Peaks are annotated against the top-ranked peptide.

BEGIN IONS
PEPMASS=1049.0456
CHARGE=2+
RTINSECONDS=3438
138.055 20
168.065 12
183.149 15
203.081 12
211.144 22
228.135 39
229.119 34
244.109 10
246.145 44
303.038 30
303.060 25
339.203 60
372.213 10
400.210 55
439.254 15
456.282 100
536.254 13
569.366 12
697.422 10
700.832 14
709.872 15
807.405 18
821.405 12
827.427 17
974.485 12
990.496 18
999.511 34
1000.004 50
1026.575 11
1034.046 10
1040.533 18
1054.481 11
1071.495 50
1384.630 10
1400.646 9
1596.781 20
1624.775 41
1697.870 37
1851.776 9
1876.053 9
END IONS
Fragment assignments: 246.15 [y2] | 456.28 [y4] | 569.37 [y5] | 697.42 [y7] | 1026.58 [y10] | 1697.87 [y16] | 244.11 [b2] | 400.21 [b3] | 827.43 [b7] | 1071.50 [b9] | 536.25 [b9^2+] | 1400.65 [b12] | 700.83 [b12^2+] | 821.41 [b15^2+] | 990.50 [b18^2+] | 228.14 [y2-H2O] | 229.12 [y2-NH3] | 439.25 [y4-NH3] | 1624.78 [b15-NH3] | 372.21 [a3] | 1040.53 [parent-NH3^2+] | 183.15 [LP-CO internal] | 211.14 [LP internal] | 339.20 [PLQ internal]
ID: GWRPSSREDSLEAGLPLQV
Match confidence: high
PTMs: none; Calculated monoisotopic mass: 2096.0651 Da; Mass error: +5.5 ppm; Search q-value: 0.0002; Neutral mass: 2096.077 Da; Termini: one end was not made by the enzyme; Residues the ladder does not order: G1-W2, P4-R7, E8-D9, S10-E12, A13-G14, P16-L17

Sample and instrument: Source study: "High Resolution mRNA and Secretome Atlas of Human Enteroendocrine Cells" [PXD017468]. Biological source: Homo sapiens. Conditioned medium collected 24 h after 10 µM forskolin stimulation; 10 kDa filtrate peptides desalted by C18 and SCX STAGE tips; nano-LC on Poroshell C18 (95 min gradient), Orbitrap HF-X, data-dependent top-15 HCD. Digestion protease: trypsin. Fragmentation method: HCD.